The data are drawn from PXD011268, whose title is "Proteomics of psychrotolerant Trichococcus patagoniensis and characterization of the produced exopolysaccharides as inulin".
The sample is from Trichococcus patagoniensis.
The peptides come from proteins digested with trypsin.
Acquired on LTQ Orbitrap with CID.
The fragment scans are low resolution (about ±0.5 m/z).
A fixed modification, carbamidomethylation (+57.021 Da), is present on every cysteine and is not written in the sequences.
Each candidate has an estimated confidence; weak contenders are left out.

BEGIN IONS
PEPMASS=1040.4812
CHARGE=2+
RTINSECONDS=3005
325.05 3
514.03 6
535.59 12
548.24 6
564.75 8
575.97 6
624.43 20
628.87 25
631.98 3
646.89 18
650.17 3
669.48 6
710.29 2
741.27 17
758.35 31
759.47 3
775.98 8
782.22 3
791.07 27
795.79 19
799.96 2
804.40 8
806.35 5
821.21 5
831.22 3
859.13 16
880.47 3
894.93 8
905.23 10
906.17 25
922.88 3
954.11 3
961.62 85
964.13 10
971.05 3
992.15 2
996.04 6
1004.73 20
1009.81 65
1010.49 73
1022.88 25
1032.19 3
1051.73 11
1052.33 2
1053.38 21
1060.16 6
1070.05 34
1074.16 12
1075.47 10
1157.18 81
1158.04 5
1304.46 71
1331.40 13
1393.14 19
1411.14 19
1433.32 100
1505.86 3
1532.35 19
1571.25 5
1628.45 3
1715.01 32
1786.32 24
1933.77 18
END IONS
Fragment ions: b6-H2O 628.87, b6 646.89, b7 775.98, y7 782.22, b8-H2O 905.23, b8-NH3 906.17, y16^2+ 954.11, y9-H2O 992.15, y9 1010.49, b9 1070.05, y10 1157.18, y10 iso1 1158.04, y11 1304.46, b12-H2O 1393.14, b12 1411.14, y12 1433.32, y13 1532.35, b13 1571.25, b16 1786.32, b17 1933.77
Hits: {"TATCNVEFFPMLCGSAFK": "99%"}
Formula: C92H138N22O27S3
Calculated monoisotopic mass: 2078.9264 Da
Backbone bonds with an ion: 11 of 17